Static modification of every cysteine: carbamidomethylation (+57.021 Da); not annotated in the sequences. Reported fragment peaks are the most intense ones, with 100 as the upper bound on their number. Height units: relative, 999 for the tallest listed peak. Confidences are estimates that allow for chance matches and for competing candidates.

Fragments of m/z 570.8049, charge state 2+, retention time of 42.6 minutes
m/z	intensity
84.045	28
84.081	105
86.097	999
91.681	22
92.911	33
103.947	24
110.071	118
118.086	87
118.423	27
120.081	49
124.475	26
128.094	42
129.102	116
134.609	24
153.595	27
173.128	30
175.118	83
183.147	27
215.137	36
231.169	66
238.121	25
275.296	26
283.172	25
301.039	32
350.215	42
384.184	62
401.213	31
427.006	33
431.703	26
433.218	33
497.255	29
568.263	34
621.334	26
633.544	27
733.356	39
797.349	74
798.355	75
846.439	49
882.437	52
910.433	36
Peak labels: immonium Q-NH3 84.045 | immonium L/I 86.097 | immonium H 110.071 | y1 118.086 | y2 231.169 | b3 350.215 | b4 497.255 | b7-CH4SO 733.356 | b7 797.349 | b7 isotope 798.355 | b8-CH4SO 846.439 | a8 882.437 | b8 910.433
Best match: IVHM[+15.9949]QDGLIV [confident, 99%]
Modified residues: oxidation on M4
Monoisotopic mass: 1139.6009 Da
Precursor error: -4.9 ppm
Bonds covered: 5 of 9
Protein match: Lipoprotein-releasing system, ATP-binding protein LolD (lolD, A0A0K2GCM8)
Location: 211-220
Protein's organism: Nitrospira moscoviensis
Precursor neutral mass: 1139.595 Da
Order not shown by the fragments: I1-H3, Q5-G7

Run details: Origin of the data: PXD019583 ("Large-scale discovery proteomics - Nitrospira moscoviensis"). In terms of species, the sample is from Nitrospira moscoviensis. Protease: trypsin. Measurements were performed with Q Exactive as the instrument.